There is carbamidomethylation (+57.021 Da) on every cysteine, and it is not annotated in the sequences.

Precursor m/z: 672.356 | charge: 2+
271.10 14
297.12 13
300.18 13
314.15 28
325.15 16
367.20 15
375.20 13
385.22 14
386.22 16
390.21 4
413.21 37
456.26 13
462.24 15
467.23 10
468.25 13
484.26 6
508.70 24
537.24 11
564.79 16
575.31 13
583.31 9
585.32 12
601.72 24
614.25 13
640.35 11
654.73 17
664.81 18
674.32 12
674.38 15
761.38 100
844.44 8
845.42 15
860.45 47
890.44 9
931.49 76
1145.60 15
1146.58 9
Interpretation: AQNVAVGELSEAR 90%
Chemical formula: C55H94N18O21
Explained intensity: 57%
Bond coverage: 8 of 12
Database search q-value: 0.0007
Protein: SusC-like TonB-dependent receptor (Fjoh_2043, A5FI95)
Residues: 124-136
Taxon: Flavobacterium johnsoniae
Neutral mass: 1342.697 Da
Annotation:
271.10 14 ?
297.12 13 b3-NH3
300.18 13 ?
314.15 28 b3
325.15 16 ?
367.20 15 ?
375.20 13 y3
385.22 14 a4
386.22 16 ?
390.21 4 ?
413.21 37 b4
456.26 13 a5
462.24 15 y4
467.23 10 b5-NH3
468.25 13 ?
484.26 6 b5
508.70 24 ?
537.24 11 ?
564.79 16 ?
575.31 13 y5
583.31 9 b6
585.32 12 ?
601.72 24 ?
614.25 13 ?
640.35 11 b7
654.73 17 ?
664.81 18 ?
674.32 12 ?
674.38 15 ?
761.38 100 y7
844.44 8 ?
845.42 15 ?
860.45 47 y8
890.44 9 ?
931.49 76 y9
1145.60 15 ?
1146.58 9 ?

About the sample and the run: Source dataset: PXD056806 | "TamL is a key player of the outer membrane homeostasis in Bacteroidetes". Organism: Flavobacterium johnsoniae. Experimental condition: medium: CYE medium. Digestion protease: trypsin. These spectra were measured on timsTOF Pro.